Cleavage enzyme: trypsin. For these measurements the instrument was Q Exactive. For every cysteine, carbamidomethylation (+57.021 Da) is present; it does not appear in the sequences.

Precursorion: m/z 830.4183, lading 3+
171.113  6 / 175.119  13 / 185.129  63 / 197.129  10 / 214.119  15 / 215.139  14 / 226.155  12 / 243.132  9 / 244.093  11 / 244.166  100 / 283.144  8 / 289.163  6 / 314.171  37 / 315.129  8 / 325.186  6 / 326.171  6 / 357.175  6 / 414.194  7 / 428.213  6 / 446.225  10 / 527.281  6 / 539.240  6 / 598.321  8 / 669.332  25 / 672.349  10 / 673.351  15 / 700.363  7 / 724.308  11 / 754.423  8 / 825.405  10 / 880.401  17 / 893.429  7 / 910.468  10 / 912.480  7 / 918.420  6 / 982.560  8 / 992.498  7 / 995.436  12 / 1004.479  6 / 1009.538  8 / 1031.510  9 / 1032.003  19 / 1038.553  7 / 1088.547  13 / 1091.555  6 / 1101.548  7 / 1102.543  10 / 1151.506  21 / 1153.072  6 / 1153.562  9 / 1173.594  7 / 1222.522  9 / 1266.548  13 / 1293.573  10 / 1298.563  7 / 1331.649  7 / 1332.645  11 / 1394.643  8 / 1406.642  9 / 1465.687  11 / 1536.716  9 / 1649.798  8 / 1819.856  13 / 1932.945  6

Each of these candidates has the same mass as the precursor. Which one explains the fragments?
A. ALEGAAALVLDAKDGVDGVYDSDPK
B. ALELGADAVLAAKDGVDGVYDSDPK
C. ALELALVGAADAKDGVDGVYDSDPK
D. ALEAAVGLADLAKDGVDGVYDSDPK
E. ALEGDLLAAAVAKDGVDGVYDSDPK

(B)

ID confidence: confident
Annotated peaks:
mz,ion
244.17,y2
446.23,y4
724.31,y6
880.40,y8
995.44,y9
1151.51,y11
1266.55,y12
1394.64,y13
1465.69,y14
1536.72,y15
1649.80,y16
825.41,y16++
910.47,y18++
1032.00,y21++
1088.55,y22++
1153.07,y23++
185.13,b2
314.17,b3
226.16,y2-H2O
428.21,y4-H2O
539.24,y10-NH3++
171.11,int LG
215.14,int LE-CO
243.13,int LE
244.09,int GAD
315.13,int GADA
357.18,int LGAD